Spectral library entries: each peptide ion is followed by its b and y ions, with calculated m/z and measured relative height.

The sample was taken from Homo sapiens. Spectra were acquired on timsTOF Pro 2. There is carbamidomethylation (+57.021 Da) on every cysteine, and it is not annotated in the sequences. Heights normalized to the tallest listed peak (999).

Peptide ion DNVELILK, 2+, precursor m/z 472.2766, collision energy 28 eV
• (230.077, 824) <b2+>
• (260.197, 662) <y2+>
• (373.281, 437) <y3+>
• (486.365, 393) <y4+>
• (615.408, 999) <y5+>
• (714.476, 431) <y6+>

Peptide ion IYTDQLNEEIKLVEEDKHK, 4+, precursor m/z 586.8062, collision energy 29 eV
• (277.155, 956) <b2+>
• (442.727, 765) <y7++>
• (499.269, 487) <y8++>
• (563.317, 506) <y9++>
• (621.288, 561) <b5+>
• (684.380, 987) <y11++>
• (748.901, 999) <y12++>
• (785.379, 617) <y6+>
• (805.923, 500) <y13++>
• (862.465, 561) <y14++>
• (884.447, 617) <y7+>
• (984.008, 549) <y16++>
• (997.531, 586) <y8+>
• (1034.531, 247) <y17++>
• (1125.626, 401) <y9+>

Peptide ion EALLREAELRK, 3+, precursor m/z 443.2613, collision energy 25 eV
• (416.298, 292) <y3+>
• (451.264, 525) <y7++>
• (507.806, 785) <y8++>
• (545.341, 267) <y4+>
• (564.348, 999) <y9++>
• (591.336, 355) <b10++>
• (599.867, 434) <y10++>
• (616.378, 383) <y5+>
• (712.399, 270) <b6+>
• (745.420, 217) <y6+>
• (1025.563, 101) <b9+>

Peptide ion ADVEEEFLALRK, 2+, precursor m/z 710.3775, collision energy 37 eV
• (286.140, 260) <b3+>
• (303.214, 508) <y2+>
• (415.182, 559) <b4+>
• (416.298, 570) <y3+>
• (487.335, 796) <y4+>
• (544.225, 364) <b5+>
• (600.419, 635) <y5+>
• (673.268, 954) <b6+>
• (747.488, 999) <y6+>
• (820.336, 694) <b7+>
• (876.530, 776) <y7+>
• (933.420, 195) <b8+>
• (1004.457, 262) <b9+>
• (1005.573, 770) <y8+>
• (1134.615, 576) <y9+>
• (1233.684, 384) <y10+>
• (1273.642, 497) <b11+>
• (1348.711, 192) <y11+>

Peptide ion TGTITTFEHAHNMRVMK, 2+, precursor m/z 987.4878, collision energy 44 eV
• (533.323, 584) <y4+>
• (664.363, 404) <y5+>
• (915.465, 719) <y7+>
• (986.502, 842) <y8+>
• (988.473, 999) <b9+>
• (1059.510, 561) <b10+>
• (1123.561, 595) <y9+>
• (1252.604, 618) <y10+>

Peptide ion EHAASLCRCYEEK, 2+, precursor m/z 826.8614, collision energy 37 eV
• (267.109, 551) <b2+>
• (276.155, 739) <y2+>
• (338.146, 872) <b3+>
• (405.198, 520) <y3+>
• (409.183, 999) <b4+>
• (568.261, 636) <y4+>
• (884.393, 672) <y6+>
• (1085.462, 642) <b9+>
• (1244.540, 266) <y9+>
• (1315.577, 612) <y10+>
• (1377.567, 315) <b11+>
• (1506.610, 279) <b12+>

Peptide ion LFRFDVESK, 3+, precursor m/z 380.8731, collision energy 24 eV
• (234.145, 940) <y2+>
• (261.160, 692) <b2+>
• (363.187, 790) <y3+>
• (389.716, 986) <b6++>
• (440.730, 653) <y7++>
• (462.256, 999) <y4+>
• (514.264, 908) <y8++>
• (577.283, 614) <y5+>
• (679.356, 294) <b5+>
• (724.351, 777) <y6+>

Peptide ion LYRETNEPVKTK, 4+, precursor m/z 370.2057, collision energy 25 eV
• (248.160, 202) <y2+>
• (286.692, 247) <y5++>
• (376.255, 441) <y3+>
• (389.198, 113) <b6++>
• (408.235, 11) <y7++>
• (433.256, 47) <b3+>
• (453.719, 118) <b7++>
• (458.759, 78) <y8++>
• (475.324, 305) <y4+>
• (502.246, 95) <b8++>
• (523.280, 118) <y9++>
• (562.298, 28) <b4+>
• (572.377, 999) <y5+>
• (601.330, 96) <y10++>
• (615.828, 161) <b10++>
• (663.346, 174) <b5+>
• (666.351, 51) <b11++>
• (701.419, 261) <y6+>
• (777.389, 211) <b6+>
• (815.462, 117) <y7+>
• (906.432, 63) <b7+>
• (1045.552, 33) <y9+>

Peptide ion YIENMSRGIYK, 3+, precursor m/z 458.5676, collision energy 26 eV
• (277.155, 298) <b2+>
• (310.176, 323) <y2+>
• (362.211, 616) <y6++>
• (427.731, 437) <y7++>
• (480.282, 452) <y4+>
• (484.753, 532) <y8++>
• (549.274, 999) <y9++>
• (605.816, 974) <y10++>
• (614.295, 393) <b10++>
• (723.415, 353) <y6+>
• (854.455, 601) <y7+>
• (951.435, 452) <b8+>
• (968.498, 229) <y8+>
• (1064.519, 328) <b9+>
• (1097.541, 457) <y9+>

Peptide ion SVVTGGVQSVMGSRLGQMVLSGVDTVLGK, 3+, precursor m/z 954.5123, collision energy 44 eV
• (204.134, 294) <y2+>
• (286.176, 261) <b3+>
• (317.218, 281) <y3+>
• (387.224, 482) <b4+>
• (416.287, 343) <y4+>
• (438.245, 319) <y9++>
• (444.245, 156) <b5+>
• (501.267, 796) <b6+>
• (517.334, 274) <y5+>
• (544.322, 301) <y11++>
• (600.335, 778) <b7+>
• (632.361, 312) <y6+>
• (673.348, 190) <b14++>
• (702.382, 268) <y14++>
• (728.394, 310) <b8+>
• (729.890, 210) <b15++>
• (731.430, 176) <y7+>
• (758.924, 270) <y15++>
• (788.451, 292) <y8+>
• (815.426, 339) <b9+>
• (822.430, 176) <b17++>
• (836.974, 22) <y16++>
• (875.483, 538) <y9+>
• (880.490, 285) <y17++>
• (887.951, 241) <b18++>
• (909.001, 348) <y18++>
• (914.494, 125) <b10+>
• (937.485, 154) <b19++>
• (974.521, 377) <y19++>
• (988.567, 375) <y10+>
• (994.027, 134) <b20++>
• (1024.056, 210) <y20++>
• (1037.543, 216) <b21++>
• (1045.535, 123) <b11+>
• (1066.054, 120) <b22++>
• (1067.572, 881) <y21++>
• (1087.636, 118) <y11+>
• (1102.556, 123) <b12+>
• (1115.588, 254) <b23++>
• (1131.601, 999) <y22++>
• (1173.101, 94) <b24++>
• (1181.135, 277) <y23++>
• (1189.588, 201) <b13+>
• (1209.646, 314) <y24++>
• (1218.676, 96) <y12+>
• (1238.156, 519) <y25++>
• (1273.159, 223) <b26++>
• (1288.680, 752) <y26++>
• (1329.701, 60) <b27++>
• (1338.215, 348) <y27++>
• (1345.689, 22) <b14+>
• (1346.735, 210) <y13+>
• (1403.756, 225) <y14+>

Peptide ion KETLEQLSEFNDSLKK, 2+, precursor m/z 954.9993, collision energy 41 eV
• (475.324, 964) <y4+>
• (590.351, 999) <y5+>
• (601.319, 639) <b5+>
• (729.378, 359) <b6+>
• (842.462, 675) <b7+>
• (851.462, 596) <y7+>
• (1180.621, 289) <y10+>
• (1308.679, 666) <y11+>